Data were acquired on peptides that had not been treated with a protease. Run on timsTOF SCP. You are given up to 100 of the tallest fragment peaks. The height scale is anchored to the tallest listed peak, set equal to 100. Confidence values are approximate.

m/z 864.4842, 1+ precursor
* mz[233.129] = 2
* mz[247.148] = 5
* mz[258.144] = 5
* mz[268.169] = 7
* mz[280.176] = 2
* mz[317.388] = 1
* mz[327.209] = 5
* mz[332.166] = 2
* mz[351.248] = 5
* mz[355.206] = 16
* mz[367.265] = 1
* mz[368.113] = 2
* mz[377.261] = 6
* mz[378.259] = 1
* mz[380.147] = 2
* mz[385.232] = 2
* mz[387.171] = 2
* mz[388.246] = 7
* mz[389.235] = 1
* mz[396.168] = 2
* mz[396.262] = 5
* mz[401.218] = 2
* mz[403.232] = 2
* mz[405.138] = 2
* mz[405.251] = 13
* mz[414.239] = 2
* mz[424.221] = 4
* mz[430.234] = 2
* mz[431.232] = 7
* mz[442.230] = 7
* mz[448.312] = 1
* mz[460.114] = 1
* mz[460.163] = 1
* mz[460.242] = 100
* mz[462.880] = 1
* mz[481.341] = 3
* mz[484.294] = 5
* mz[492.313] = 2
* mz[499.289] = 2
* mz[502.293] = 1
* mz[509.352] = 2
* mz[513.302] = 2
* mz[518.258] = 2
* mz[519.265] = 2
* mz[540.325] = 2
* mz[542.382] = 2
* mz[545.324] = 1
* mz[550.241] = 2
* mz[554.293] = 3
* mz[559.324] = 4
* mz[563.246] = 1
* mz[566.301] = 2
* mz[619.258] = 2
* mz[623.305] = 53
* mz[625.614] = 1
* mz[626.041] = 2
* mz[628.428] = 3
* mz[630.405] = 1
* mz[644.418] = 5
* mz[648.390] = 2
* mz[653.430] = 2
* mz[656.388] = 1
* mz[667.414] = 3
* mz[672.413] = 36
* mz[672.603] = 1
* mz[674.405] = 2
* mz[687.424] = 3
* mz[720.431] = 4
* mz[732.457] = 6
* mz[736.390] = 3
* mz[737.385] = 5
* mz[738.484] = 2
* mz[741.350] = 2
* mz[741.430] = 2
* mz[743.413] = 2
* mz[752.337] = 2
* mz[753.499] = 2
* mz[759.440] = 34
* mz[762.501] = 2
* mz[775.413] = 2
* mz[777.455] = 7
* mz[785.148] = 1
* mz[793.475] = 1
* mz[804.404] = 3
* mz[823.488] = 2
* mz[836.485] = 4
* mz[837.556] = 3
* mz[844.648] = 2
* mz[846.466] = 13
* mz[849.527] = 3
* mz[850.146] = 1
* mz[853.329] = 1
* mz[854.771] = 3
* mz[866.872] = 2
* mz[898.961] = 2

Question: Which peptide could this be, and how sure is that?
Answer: {"KLYPGLSS": 0.99}

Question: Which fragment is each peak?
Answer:
* 258.144 = int(GLS)
* 268.169 = int(PGL)
* 377.261 = a(3)
* 378.259 = a(3) M+1
* 405.251 = b(3)
* 431.232 = int(LYPG)
* 442.230 = y(5)-H2O
* 460.242 = y(5)
* 484.294 = b(4)-H2O
* 559.324 = b(5)
* 623.305 = y(6)
* 644.418 = a(6)
* 672.413 = b(6)
* 736.390 = y(7)
* 741.430 = b(7)-H2O
* 759.440 = b(7)
* 846.466 = precursor-H2O

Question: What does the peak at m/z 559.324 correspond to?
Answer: Ion: b(5). m/z: 559.324. Corresponds to the first 5 residues (KLYPG), charge 1+.